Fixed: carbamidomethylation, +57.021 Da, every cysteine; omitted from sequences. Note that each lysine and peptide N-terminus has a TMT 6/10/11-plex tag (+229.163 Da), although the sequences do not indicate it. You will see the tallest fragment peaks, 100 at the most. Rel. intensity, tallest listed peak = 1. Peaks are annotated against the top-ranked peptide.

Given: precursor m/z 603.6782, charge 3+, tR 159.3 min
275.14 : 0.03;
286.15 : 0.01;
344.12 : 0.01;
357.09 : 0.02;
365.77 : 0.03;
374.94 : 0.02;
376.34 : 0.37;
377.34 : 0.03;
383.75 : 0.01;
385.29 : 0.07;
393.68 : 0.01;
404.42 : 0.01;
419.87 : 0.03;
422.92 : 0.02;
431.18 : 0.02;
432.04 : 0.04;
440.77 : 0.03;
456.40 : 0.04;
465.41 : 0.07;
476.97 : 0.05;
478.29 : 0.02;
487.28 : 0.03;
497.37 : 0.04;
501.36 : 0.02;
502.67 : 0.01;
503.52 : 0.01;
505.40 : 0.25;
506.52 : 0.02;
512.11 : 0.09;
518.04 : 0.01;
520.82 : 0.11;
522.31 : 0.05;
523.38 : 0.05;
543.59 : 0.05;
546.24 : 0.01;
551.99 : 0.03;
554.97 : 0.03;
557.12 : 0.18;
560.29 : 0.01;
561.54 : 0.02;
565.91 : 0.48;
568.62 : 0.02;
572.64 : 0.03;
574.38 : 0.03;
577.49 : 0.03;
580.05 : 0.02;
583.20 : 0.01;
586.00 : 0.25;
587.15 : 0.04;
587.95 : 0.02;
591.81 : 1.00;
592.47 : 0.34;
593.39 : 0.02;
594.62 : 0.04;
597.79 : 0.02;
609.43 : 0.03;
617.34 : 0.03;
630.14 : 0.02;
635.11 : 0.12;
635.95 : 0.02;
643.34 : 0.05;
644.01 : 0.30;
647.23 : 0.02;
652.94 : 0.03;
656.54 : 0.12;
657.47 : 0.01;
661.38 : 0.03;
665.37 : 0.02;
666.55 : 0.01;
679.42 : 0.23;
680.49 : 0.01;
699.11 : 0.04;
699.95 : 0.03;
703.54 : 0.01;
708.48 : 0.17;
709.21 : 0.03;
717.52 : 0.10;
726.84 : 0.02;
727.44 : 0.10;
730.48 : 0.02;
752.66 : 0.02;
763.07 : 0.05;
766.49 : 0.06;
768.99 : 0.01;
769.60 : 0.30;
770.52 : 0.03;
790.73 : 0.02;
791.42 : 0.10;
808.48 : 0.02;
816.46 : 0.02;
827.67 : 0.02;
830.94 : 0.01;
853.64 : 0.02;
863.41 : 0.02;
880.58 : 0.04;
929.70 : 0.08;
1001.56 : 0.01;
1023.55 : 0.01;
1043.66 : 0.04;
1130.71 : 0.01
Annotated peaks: 376.34: y1 | 377.34: y1 13C | 440.77: y6 2+ | 456.40: b2 | 465.41: b6 2+ | 505.40: y2 | 506.52: y2 13C | 520.82: y7 2+ | 543.59: b3 | 557.12: b8-H2O 2+ | 565.91: b8 2+ | 574.38: y3-H2O | 577.49: y8 2+ | 592.47: y3 | 593.39: y3 13C | 609.43: b9 2+ | 644.01: b10-H2O 2+ | 652.94: b10 2+ | 656.54: b4 | 657.47: b4 13C | 679.42: y4 | 680.49: y4 13C | 708.48: b11-H2O 2+ | 717.52: b11 2+ | 766.49: y5 | 769.60: b5 | 770.52: b5 13C | 880.58: y6 | 929.70: b6 | 1043.66: b7
What it could be:
1) ILSLICNSSSEK (confidence 0.99)
Modified residues: only the fixed ones; Theoretical neutral mass: 1808.0119 Da; Intensity explained: 53%; Bonds covered: 10 of 11; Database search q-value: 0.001; Species: Homo sapiens; Observed mass: 1808.013 Da; Stretches of unproven order: I1-L2

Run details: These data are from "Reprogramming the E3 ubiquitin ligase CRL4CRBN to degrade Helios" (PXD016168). The sample was sourced from Homo sapiens. Experimental condition: run type: fraction series; strain: Jurkat; material: cells; health: T-cell acute lymphoblastic leukemia cell line; time: 4 hours; tmt channels: vehicle (DMSO) x3, ALV1 1 µM, ALV2 1 µM; fraction: 11. Peptides were generated by digestion with trypsin. The instrument was Orbitrap Fusion Lumos, and the fragmentation method was CID. Fragment m/z values are accurate only to about 0.5.